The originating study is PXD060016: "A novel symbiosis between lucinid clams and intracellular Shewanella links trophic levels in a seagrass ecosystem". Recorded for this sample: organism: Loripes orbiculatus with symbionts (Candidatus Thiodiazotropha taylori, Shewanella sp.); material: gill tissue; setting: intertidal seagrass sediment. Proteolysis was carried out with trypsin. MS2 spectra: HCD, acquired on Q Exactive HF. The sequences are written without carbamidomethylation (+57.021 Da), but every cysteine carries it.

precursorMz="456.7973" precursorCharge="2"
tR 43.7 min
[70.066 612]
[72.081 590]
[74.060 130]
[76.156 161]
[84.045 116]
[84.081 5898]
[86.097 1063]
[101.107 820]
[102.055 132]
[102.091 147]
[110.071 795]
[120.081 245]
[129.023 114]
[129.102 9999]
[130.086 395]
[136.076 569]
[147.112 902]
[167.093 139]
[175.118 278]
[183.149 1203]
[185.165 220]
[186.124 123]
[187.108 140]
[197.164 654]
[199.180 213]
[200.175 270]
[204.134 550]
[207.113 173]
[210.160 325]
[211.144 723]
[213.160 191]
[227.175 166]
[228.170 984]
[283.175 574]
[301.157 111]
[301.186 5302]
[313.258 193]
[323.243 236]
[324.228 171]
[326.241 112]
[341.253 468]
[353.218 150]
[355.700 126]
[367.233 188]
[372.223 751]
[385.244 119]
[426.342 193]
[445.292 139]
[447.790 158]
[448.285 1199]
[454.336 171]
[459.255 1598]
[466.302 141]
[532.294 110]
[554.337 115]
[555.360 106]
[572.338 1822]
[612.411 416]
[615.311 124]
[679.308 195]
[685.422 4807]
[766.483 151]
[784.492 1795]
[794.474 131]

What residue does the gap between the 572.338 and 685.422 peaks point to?
The gap is 113.084, which matches leucine or isoleucine (L/I), residue mass 113.084.

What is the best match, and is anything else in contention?
KVIISAPGK
Assignment confidence: secure
Next best: -

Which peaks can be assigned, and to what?
70.07 → imm. P
72.08 → imm. V
84.08 → imm. K-NH3
86.10 → imm. L/I
101.11 → a1
129.10 → y1-H2O
130.09 → y1-NH3
147.11 → y1
185.17 → VI-CO internal
186.12 → y2-H2O
187.11 → y2-NH3
199.18 → II-CO internal
200.18 → a2
204.13 → y2
210.16 → b2-H2O
211.14 → b2-NH3
213.16 → VI internal
227.18 → II internal
228.17 → b2
283.18 → y3-H2O
301.19 → y3
313.26 → a3
323.24 → b3-H2O
324.23 → b3-NH3
326.24 → VII internal
341.25 → b3
372.22 → y4
385.24 → IISA internal
426.34 → a4
447.79 → precursor-H2O^2
448.29 → precursor-NH3^2
454.34 → b4
459.26 → y5
572.34 → y6
612.41 → b6
685.42 → y7
766.48 → b8
784.49 → y8

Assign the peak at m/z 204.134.
The m/z 204.134 peak is y2, meaning the last 2 residues (GK), charge 1+.